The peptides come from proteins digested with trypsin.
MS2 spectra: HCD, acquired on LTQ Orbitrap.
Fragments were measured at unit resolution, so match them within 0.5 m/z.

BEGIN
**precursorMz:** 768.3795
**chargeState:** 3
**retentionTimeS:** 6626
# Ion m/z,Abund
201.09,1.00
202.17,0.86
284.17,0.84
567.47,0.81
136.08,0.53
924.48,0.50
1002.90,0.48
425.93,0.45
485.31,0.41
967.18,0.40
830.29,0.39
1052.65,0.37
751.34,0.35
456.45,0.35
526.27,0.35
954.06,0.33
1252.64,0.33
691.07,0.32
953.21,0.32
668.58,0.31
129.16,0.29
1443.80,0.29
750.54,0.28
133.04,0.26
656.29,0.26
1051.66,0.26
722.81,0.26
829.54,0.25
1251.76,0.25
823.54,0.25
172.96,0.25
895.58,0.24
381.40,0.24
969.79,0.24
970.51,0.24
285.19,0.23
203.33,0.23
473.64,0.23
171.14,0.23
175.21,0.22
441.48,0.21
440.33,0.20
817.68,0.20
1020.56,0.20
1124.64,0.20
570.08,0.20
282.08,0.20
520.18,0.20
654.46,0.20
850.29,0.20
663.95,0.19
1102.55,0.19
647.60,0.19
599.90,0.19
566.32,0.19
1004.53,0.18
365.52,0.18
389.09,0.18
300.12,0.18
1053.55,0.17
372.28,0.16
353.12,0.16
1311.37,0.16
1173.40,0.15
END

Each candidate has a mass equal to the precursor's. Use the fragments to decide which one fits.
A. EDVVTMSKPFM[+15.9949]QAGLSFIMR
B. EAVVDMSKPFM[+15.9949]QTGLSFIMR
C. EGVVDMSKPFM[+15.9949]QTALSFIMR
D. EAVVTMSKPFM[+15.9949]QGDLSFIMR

The answer is B. In terms of matched b and y ions, the counts are 4 for A, 16 for B, 2 for C and 8 for D.

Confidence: fairly high, 90%
Close rivals: EAVVDM[+15.9949]SKPFMQTGLSFIMR - very low, 10%
Peak assignments for the first candidate: {"175.21": "y1", "566.32": "y4", "823.54": "y7", "924.48": "y8", "1052.65": "y9", "1443.80": "y12", "722.81": "y12^2", "830.29": "y14^2", "895.58": "y15^2", "953.21": "y16^2", "1002.90": "y17^2", "201.09": "b2", "300.12": "b3", "1251.76": "b11", "381.40": "b4-H2O", "1053.55": "y9 isotope"}